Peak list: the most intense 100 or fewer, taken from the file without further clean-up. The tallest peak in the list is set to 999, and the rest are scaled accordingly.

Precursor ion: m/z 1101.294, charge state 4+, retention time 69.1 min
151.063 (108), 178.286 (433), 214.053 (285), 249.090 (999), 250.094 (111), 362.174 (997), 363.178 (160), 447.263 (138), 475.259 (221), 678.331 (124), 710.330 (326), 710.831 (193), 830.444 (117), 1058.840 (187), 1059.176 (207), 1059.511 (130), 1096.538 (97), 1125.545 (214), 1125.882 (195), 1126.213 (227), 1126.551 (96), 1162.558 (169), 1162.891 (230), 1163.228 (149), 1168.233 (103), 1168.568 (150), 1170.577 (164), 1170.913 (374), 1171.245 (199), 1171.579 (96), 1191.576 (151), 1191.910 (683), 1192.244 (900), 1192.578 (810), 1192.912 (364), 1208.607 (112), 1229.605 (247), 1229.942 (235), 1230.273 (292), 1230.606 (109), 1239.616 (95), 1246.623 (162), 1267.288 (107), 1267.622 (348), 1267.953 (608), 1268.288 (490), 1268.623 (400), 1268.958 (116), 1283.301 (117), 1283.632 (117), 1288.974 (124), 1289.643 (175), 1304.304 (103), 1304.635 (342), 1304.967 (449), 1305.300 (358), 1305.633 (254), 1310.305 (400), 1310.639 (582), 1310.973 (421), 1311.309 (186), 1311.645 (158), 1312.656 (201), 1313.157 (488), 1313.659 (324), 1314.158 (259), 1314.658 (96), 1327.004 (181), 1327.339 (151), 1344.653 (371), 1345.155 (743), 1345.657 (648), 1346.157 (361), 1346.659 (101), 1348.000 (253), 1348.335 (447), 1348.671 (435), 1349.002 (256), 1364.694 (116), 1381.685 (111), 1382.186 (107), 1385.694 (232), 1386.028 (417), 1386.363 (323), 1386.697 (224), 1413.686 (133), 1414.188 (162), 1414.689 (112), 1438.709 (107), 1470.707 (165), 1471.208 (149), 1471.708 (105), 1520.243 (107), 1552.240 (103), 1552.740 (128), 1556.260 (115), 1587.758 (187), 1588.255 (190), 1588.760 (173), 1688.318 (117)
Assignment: TM[+15.9949]LLQNIAQSIAYNHPDC[+57.0215]VLMVLLIDERPEEVTEM[+15.9949]QR (fairly confident, 90%)
Chemical formula: C188H309N51O62S4; Matched intensity: 34%; Bonds covered: 7 of 36; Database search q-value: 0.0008; Organism: Escherichia coli; Stretches of unproven order: T1-M2, N6-I7, A8-H15, P16-D26, E27-R37
Identified fragments:
710.330 → y11²⁺
1344.653 → y22²⁺
1191.576 → y30³⁺
1267.288 → y32³⁺
249.090 → b2
362.174 → b3
475.259 → b4
830.444 → b7
678.331 → y11-CH4SO²⁺
1229.605 → y20-H2O²⁺
1312.656 → b23-H2O²⁺
1313.157 → b23-NH3²⁺
447.263 → a4
250.094 → b2 iso1
363.178 → b3 iso1
710.831 → y11²⁺ iso1
1267.622 → y32³⁺ iso1
1267.953 → y32³⁺ iso2
1268.288 → y32³⁺ iso3
1313.659 → b23-NH3²⁺ iso1
1314.158 → b23-NH3²⁺ iso2
1314.658 → b23-NH3²⁺ iso3
1345.155 → y22²⁺ iso1
1345.657 → y22²⁺ iso2
1346.157 → y22²⁺ iso3

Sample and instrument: The sample originates from Escherichia coli. Conditions of this sample: run type: fraction series; strain: K12; material: affinity pull-down eluate from cell lysate; genotype: SPA-tagged nusG; treatment: anti-FLAG pull-down, bait NusG; extract: sulfo-SDA crosslinked tryptic peptides, peptide size exclusion fraction; fraction: SEC fraction 05. The enzyme used for digestion was trypsin. MS/MS acquired on Orbitrap Fusion Lumos.